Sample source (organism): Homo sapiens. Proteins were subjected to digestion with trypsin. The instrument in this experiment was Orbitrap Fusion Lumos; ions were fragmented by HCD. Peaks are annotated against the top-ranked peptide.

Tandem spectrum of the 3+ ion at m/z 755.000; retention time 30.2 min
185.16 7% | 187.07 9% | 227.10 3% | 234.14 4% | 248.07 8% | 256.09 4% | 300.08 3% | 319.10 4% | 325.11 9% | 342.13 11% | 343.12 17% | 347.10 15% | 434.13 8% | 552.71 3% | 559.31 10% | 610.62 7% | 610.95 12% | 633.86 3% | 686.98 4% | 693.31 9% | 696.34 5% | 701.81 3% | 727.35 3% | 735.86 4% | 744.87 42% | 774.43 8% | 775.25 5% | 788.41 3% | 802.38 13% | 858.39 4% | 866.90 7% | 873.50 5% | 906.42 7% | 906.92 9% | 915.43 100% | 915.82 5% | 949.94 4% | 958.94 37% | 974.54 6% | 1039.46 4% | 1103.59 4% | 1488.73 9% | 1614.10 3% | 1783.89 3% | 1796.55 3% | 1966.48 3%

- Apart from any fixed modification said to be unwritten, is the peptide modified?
  Yes. To be listed: deamidation on N2, carbamidomethylation on C3 and carbamidomethylation on C9.

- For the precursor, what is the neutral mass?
  2261.978 Da. Working: subtract the proton mass 1.00728 from the m/z, then multiply by 3.

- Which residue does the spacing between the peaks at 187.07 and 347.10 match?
  The gap comes to 160.03. The residue that fits is cysteine (C) with carbamidomethylation, residue mass 160.03.

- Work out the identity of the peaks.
  y2 = 234.14; y5 = 559.31; y7 = 774.43; y8 = 873.50; y9 = 974.54; y10 = 1103.59; y12^2 = 696.34; y13 = 1488.73; y13^2 = 744.87; y14^2 = 802.38; y15^2 = 866.90; y16^2 = 915.43; y17^2 = 958.94; b2 = 187.07; b3 = 347.10; b4 = 434.13; b7 = 775.25; y13-H2O^2 = 735.86; y15-NH3^2 = 858.39; y16-H2O^2 = 906.42; y16-NH3^2 = 906.92; y17-H2O^2 = 949.94; a3 = 319.10; internal PE = 227.10; internal C(cam)S = 248.07; internal PED = 342.13

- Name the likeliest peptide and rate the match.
  1. AN(deam)C(cam)SPEDPC(cam)QETVSKPEVSK: confident, 98%

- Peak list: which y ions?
  y2, y5, y7, y8, y9, y10, y12, y13, y14, y15, y16 and y17.